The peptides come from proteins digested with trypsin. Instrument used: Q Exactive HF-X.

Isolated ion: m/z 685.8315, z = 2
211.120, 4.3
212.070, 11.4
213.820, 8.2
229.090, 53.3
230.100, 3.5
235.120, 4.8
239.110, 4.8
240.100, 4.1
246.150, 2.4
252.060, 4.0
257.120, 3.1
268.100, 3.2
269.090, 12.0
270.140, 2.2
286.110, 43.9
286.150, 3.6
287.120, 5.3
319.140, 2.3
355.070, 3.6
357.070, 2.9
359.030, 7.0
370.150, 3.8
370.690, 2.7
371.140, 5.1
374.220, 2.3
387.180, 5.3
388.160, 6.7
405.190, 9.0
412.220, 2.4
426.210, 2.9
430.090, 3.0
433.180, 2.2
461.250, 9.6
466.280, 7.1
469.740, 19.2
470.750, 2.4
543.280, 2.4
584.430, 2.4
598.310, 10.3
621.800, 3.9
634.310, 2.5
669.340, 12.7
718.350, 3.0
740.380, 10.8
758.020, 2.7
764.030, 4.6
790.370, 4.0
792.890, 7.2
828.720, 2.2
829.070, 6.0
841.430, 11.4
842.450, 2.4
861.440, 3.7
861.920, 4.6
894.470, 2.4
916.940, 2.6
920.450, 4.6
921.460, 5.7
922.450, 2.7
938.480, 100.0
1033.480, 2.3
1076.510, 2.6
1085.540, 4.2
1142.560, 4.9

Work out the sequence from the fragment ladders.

The precursor has m/z 685.8315 and charge 2+, which gives a neutral mass of 1369.648 Da.

Reading the y ions from the C-terminus, with water plus a proton (19.018) as the start:
y(n) 374.220: +355.202 = an open gap
y(n) 461.250: +87.030 = S
y(n) 598.310: +137.060 = H
y(n) 669.340: +71.030 = A
y(n) 740.380: +71.040 = A
y(n) 841.430: +101.050 = T
y(n) 938.480: +97.050 = P
y(n) 1085.540: +147.060 = F
y(n) 1142.560: +57.020 = G
MH+ - last y ion: 228.10 = maybe D + L/I, or E + V, or M + P, or N + N; order not shown

Take a proton (1.007) as the start and read the b series from the N-terminus:
b2 229.090: +228.083 = maybe M + P, or N + N; order not shown
b3 286.110: +57.020 = G
b4 433.180: +147.070 = F

So far the sequence reads [228.083 Da]GFPTAAHS[355.202 Da], with masses in place of the unread parts.

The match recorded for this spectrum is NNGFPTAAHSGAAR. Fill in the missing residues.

The gap of 228.083 is NN, calculated 228.086.
The gap of 355.202 is GAAR, calculated 355.197.
Whole peptide: calculated 1369.649 Da, measured 1369.648.

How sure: firm, 99%
Labelled peaks: 212.070: b2-17 | 229.090: b2 | 268.100: b3-18 | 269.090: b3-17 | 286.110: b3 | 319.140: NGF internal | 370.690: y8(2+) | 374.220: y4 | 412.220: y9-18(2+) | 433.180: b4 | 461.250: y5 | 469.740: y10(2+) | 543.280: y11(2+) | 598.310: y6 | 669.340: y7 | 740.380: y8 | 841.430: y9 | 921.460: y10-17 | 938.480: y10 | 1085.540: y11 | 1142.560: y12